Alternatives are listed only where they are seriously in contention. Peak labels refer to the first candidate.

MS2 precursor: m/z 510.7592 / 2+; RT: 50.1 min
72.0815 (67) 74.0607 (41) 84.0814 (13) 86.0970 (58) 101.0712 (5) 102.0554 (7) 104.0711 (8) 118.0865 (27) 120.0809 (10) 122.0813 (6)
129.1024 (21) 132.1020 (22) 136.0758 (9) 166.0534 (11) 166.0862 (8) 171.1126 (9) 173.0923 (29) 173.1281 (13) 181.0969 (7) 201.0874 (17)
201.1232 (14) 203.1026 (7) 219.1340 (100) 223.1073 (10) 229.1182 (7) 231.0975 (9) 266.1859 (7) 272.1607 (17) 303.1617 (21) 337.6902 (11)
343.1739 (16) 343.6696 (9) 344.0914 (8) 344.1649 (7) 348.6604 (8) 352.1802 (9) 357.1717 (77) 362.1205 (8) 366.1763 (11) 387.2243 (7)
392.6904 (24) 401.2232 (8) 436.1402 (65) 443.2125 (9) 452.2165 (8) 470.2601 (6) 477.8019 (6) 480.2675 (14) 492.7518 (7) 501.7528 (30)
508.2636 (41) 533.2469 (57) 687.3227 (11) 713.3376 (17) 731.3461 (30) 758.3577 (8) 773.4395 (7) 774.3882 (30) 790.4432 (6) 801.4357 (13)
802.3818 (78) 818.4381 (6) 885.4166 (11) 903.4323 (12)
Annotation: imm(V) = 72.0815, imm(T) = 74.0607, y1 = 118.0865, imm(F) = 120.0809, internal TA = 173.0923, y2-H2O = 201.1232, y2 = 219.1340, y3-H2O = 272.1607, b6-H2O 2+ = 357.1717, b6 2+ = 366.1763, b7-H2O 2+ = 392.6904, b8-H2O 2+ = 443.2125, b8 2+ = 452.2165, y5-H2O = 470.2601, parent-H2O 2+ = 501.7528, b4 = 533.2469, b6-H2O = 713.3376, b6 = 731.3461, a7 = 774.3882, b7 = 802.3818, b8-H2O = 885.4166, b8 = 903.4323
Match: RDFNPTATV, good
Modifications: none
Error: +0.2 ppm
Share of listed intensity explained: 56%
Bond coverage: 4 of 8
Source protein: Hexokinase-1 (HK1, P19367)
Protein positions: 53-61
Observed mass: 1019.504 Da

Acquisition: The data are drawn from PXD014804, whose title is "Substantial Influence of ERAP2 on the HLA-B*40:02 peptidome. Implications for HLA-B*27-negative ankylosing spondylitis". Sample: Homo sapiens. Prep note: protease digestion skipped. Recorded with HCD fragmentation (instrument: Q Exactive).